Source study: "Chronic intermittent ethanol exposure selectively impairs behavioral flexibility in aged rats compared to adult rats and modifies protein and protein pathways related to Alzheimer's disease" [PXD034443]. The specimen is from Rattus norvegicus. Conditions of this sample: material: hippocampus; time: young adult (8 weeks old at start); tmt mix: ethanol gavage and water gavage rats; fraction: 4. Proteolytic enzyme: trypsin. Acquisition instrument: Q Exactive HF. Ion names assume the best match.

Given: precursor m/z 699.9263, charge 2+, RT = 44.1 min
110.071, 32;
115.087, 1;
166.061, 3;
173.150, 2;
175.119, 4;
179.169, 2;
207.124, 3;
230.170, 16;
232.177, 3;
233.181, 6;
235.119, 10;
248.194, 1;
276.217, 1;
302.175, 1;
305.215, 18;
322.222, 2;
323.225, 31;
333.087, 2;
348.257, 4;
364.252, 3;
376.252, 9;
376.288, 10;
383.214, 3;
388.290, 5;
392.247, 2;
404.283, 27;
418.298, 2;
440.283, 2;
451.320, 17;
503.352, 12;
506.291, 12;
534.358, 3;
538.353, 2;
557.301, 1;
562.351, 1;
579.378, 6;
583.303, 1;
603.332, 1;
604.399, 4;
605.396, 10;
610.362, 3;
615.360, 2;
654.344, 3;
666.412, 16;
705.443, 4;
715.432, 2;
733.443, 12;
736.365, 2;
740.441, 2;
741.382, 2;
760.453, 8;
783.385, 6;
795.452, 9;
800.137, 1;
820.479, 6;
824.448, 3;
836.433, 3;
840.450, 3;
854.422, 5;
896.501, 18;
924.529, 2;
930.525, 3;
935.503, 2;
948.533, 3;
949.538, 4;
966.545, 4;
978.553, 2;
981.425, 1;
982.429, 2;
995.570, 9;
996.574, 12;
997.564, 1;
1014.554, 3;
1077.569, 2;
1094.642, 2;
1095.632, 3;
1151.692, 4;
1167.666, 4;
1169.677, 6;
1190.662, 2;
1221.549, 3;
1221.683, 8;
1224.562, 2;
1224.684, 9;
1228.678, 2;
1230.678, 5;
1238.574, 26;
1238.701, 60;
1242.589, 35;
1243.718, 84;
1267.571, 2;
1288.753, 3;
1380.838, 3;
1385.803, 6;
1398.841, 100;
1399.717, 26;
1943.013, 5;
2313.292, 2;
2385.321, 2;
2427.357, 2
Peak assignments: 451.320 = y1 +K(tmtpro), 579.378 = y2 +Q, 666.412 = y3 +S, 795.452 = y4 +E, 896.501 = y5 +T, 995.570 = y6 +V, 404.283 = b1 +(tmtpro)-V, 503.352 = b2 +V, 604.399 = b3 +T, 733.443 = b4 +E, 820.479 = b5 +S, 948.533 = b6 +Q, 562.351 = y2-NH3, 978.553 = y6-NH3, 715.432 = b4-H2O, 930.525 = b6-H2O, 376.288 = a1, 705.443 = a4, 1398.841 = p, 305.215 = intact tag, 949.538 = b6 iso1, 996.574 = y6 iso1
Peptide call: (tmtpro)-VVTESQK(tmtpro) (0.99)
Precursor mass error: +0.4 ppm
Residues whose order the peaks leave open: none